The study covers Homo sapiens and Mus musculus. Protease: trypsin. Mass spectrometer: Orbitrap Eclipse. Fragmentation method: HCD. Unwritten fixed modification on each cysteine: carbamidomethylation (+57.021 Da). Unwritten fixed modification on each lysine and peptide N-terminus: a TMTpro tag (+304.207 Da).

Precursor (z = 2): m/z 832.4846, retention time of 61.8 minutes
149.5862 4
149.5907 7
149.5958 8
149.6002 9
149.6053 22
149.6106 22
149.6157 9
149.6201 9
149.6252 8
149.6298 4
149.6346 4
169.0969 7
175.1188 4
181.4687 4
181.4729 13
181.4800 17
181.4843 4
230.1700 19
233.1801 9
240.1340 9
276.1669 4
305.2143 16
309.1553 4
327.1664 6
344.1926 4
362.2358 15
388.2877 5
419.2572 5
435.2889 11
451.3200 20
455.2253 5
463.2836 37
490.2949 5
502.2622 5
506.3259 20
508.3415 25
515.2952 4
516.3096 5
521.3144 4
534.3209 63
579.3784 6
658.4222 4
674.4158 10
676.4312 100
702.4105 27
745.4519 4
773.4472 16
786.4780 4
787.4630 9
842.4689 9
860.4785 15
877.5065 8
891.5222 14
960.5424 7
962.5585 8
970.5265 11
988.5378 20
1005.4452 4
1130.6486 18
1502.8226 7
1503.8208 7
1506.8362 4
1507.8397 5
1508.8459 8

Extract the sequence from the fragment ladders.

The precursor, m/z 832.4846 with charge state 2+, has neutral mass 1662.955 Da.

In the y series, reading runs from the C-terminus and begins at water plus a proton (19.018):
y1 451.3200: +432.3022 = K(+304.21)
y2 508.3415: +57.0215 = G
y3 579.3784: +71.0369 = A
y4 676.4312: +97.0528 = P
y6 891.5222: +215.0910 = a gap that could be N + T, or Q + S
y7 962.5585: +71.0363 = A
y9 1130.6486: +168.0901 = a gap that could be A + P
Delta (MH+ - last y): 533.31 = a gap that could be Q + T, after taking off the terminal +304.21

b series from the N-terminal end, starting value H+ (1.007):
b1 362.2358: +361.2285 = G with the terminal +304.21
b2 463.2836: +101.0478 = T
b3 534.3209: +71.0373 = A
b5 702.4105: +168.0896 = a gap that could be A + P
b6 773.4472: +71.0367 = A
b7 860.4785: +87.0313 = S
b8 988.5378: +128.0593 = Q

Sequence with mass gaps: GTA[gap 168.0896]ASQPAGK.

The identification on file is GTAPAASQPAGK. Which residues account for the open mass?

Gap 168.0896 -> PA (168.090)
The whole peptide comes to 1662.955 Da, against 1662.955 measured.

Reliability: 99%
Peak assignments:
- 169.0969: internal AP
- 240.1340: internal APA
- 305.2143: intact tag
- 327.1664: internal PAAS
- 362.2358: b1+
- 435.2889: a2+
- 451.3200: y1+
- 455.2253: internal PAASQ
- 463.2836: b2+
- 506.3259: a3+
- 508.3415: y2+
- 516.3096: b3-H2O+
- 534.3209: b3+
- 579.3784: y3+
- 658.4222: y4-H2O+
- 674.4158: a5+
- 676.4312: y4+
- 702.4105: b5+
- 745.4519: a6+
- 773.4472: b6+
- 787.4630: y5-NH3+
- 842.4689: b7-H2O+
- 860.4785: b7+
- 891.5222: y6+
- 960.5424: a8+
- 962.5585: y7+
- 970.5265: b8-H2O+
- 988.5378: b8+
- 1130.6486: y9+